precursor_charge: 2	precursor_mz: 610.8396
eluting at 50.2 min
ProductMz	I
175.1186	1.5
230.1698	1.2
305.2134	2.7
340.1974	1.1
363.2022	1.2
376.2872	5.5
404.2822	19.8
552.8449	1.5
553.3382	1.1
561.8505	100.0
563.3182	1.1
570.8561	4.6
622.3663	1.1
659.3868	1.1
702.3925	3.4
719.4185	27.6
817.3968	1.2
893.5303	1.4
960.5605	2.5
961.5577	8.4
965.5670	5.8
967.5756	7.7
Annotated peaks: 175.1186 [y1+]; 305.2134 [cleaved tag]; 363.2022 [int. PPPA]; 376.2872 [a1+]; 404.2822 [b1+]; 561.8505 [precursor-H3PO4++]; 622.3663 [y6-H3PO4+]; 719.4185 [y7-H3PO4+]; 817.3968 [y7+]
Assignment: (+304.21)-VPPPALS(+79.97)R (fairly high)
Chemical formula: C46[13C]7H91N12[15N]2O16P; Mass error: -0.3 ppm; Explained intensity: 80%; Bonds covered: 2 of 7; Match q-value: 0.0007; Protein: Eukaryotic translation initiation factor 3 subunit A (EIF3A, Q14152); Neutral mass: 1219.665 Da

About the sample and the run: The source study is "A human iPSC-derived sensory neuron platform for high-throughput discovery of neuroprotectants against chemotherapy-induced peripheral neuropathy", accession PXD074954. Source species: Homo sapiens. Sample conditions: run type: fraction series; extract: Fe-NTA phosphopeptide enrichment; fraction: 6. The protein sample was treated with trypsin for digestion. Fragmentation: HCD; instrument: Orbitrap Ascend.